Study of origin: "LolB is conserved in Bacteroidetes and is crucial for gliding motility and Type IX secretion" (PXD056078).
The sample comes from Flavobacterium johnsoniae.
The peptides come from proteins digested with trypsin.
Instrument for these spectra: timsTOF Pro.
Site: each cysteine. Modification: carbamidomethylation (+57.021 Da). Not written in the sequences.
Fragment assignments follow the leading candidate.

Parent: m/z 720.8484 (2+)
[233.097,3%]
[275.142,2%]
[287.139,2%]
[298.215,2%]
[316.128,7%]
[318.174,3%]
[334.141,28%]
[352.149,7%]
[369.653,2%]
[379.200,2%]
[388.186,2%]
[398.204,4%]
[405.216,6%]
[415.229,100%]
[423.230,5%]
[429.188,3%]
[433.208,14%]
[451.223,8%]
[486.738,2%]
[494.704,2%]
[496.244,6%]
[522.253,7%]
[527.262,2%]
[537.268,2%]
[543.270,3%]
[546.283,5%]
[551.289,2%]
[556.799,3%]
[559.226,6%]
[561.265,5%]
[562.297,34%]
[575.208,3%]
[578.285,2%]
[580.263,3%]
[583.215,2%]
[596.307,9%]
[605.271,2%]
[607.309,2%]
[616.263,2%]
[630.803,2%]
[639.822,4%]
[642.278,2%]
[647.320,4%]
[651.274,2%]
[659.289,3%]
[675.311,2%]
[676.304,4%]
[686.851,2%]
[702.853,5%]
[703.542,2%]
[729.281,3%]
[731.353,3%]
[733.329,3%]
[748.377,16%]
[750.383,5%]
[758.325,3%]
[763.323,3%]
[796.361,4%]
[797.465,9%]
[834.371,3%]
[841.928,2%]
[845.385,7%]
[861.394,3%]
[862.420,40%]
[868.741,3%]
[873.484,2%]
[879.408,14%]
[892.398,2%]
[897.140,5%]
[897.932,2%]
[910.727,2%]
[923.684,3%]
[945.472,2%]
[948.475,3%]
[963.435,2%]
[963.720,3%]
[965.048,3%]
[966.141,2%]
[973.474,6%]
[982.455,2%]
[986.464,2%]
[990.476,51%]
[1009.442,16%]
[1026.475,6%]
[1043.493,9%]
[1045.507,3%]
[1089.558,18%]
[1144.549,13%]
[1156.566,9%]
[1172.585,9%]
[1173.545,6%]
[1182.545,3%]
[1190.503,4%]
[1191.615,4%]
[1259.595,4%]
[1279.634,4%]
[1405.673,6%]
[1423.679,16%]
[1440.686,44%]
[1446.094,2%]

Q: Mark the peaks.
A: 318.174: y3 +GNK, 415.229: y4 +P, 562.297: y5 +F, 748.377: y6 +W, 862.420: y7 +N, 990.476: y8 +Q, 1089.558: y9 +V, 352.149: b3 +YST, 451.223: b4 +V, 879.408: b7 +QNW, 1026.475: b8 +F, 398.204: y4-NH3, 731.353: y6-NH3, 845.385: y7-NH3, 1172.585: y10-H2O, 1259.595: y11-H2O, 630.803: y11-NH3++, 334.141: b3-H2O, 433.208: b4-H2O, 561.265: b5-H2O, 675.311: b6-H2O, 676.304: b6-NH3, 861.394: b7-H2O, 1009.442: b8-NH3, 1440.686: p, 429.188: QNW internal

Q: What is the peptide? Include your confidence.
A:
* YSTVQNWFPGNK	0.99

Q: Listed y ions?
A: y3, y4, y5, y6, y7, y8 and y9.

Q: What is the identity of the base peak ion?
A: m/z 415.229 is assigned as y4, that is, the last 4 residues (PGNK), charge 1+.